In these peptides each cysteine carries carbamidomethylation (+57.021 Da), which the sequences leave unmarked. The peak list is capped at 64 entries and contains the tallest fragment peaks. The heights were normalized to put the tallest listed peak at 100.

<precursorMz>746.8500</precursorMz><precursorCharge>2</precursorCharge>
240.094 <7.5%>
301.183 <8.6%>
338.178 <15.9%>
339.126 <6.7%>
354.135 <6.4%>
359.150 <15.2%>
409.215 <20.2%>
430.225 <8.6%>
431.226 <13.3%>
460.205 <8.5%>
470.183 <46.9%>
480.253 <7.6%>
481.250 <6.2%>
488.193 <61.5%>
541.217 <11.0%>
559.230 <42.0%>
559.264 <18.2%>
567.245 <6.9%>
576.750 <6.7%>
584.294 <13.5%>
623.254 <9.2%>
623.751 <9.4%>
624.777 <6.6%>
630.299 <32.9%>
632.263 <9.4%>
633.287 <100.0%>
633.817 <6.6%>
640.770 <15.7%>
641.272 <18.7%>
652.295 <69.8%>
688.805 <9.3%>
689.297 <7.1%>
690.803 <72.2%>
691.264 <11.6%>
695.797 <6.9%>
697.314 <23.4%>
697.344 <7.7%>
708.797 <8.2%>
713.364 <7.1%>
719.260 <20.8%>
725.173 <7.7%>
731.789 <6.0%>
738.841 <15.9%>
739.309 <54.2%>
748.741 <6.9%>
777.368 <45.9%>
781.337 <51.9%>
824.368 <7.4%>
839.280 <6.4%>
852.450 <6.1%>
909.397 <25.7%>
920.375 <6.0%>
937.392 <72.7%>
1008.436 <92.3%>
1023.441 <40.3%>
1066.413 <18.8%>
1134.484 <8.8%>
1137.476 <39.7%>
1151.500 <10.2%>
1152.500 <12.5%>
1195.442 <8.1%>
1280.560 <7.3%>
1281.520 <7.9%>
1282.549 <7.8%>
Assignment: VLEQNQEGDAAYR (near certain)
PTMs: none
Matched intensity: 27%
Bonds covered: 10 of 12
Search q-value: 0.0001
Observed mass: 1491.685 Da
Cleavage: one end was not made by the enzyme
Ions assigned:
y2: 338.178
y3: 409.215
y4: 480.253
y10-18^2+: 567.245
b5: 584.294
y11-17^2+: 632.263
y11^2+: 640.770
y11^2+ isotope: 641.272
y6: 652.295
y12-17^2+: 688.805
y12^2+: 697.314
y7: 781.337
b7-17: 824.368
y8: 909.397
y9: 1023.441
y10-17: 1134.484
y10: 1151.500
y10 isotope: 1152.500

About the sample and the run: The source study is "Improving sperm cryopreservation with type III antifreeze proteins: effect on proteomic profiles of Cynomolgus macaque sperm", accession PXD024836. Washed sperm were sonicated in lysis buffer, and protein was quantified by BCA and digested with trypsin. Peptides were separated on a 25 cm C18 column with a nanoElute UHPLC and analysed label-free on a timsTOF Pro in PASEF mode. Sample details: organism: Macaca fascicularis; material: sperm. Proteins were cut into peptides with trypsin. Tandem mass spectra were obtained on timsTOF Pro.